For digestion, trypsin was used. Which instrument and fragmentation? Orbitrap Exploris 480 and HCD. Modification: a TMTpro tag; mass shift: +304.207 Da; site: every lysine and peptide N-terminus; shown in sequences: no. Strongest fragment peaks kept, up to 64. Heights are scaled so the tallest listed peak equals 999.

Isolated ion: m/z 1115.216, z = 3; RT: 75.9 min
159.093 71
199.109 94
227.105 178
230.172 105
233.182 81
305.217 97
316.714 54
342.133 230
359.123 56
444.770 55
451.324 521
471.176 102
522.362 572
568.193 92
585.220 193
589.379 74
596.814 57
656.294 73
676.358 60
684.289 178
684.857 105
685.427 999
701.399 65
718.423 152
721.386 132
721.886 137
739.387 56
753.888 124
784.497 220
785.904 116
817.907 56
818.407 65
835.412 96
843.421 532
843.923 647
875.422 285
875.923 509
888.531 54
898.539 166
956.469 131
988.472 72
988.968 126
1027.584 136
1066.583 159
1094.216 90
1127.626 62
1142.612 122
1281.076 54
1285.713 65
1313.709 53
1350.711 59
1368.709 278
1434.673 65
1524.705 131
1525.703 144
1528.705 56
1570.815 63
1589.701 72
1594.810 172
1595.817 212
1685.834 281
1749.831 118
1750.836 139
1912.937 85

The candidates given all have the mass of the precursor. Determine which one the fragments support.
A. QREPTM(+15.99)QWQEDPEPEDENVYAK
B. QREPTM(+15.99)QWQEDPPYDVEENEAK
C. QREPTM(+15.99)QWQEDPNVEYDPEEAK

(A)
How many b and y ions does each candidate match? 16 for A, 8 for B and 8 for C.

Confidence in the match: 0.99
Marked peaks: 685.427 (y3), 522.362 (y2), 451.324 (y1), 875.923 (b11(2+) M+1), 875.422 (b11(2+)), 1685.834 (b11-64), 1368.709 (y9), 342.133 (internal-EDP), 784.497 (y4), 1595.817 (y11 M+1), 585.220 (internal-PEDEN), 227.105 (internal-EP), 684.289 (internal-PEDENV), 1594.810 (y11), 898.539 (y5), 718.423 (b3), 1750.836 (b11 M+1), 1027.584 (y6), 988.968 (b13(2+) M+1), 1142.612 (y7), 1749.831 (b11), 684.857 (y9(2+)), 471.176 (internal-EDPE), 305.217 (tag ion), 199.109 (internal-PT), 589.379 (b2), 988.472 (b13(2+)), 159.093 (Imm-W), 701.399 (b3-17), 818.407 (b10(2+) M+1), 1570.815 (b10-64), 1127.626 (b7-64), 1350.711 (y9-18), 359.123 (internal-DEN), 817.907 (b10(2+)), 1313.709 (b8-64)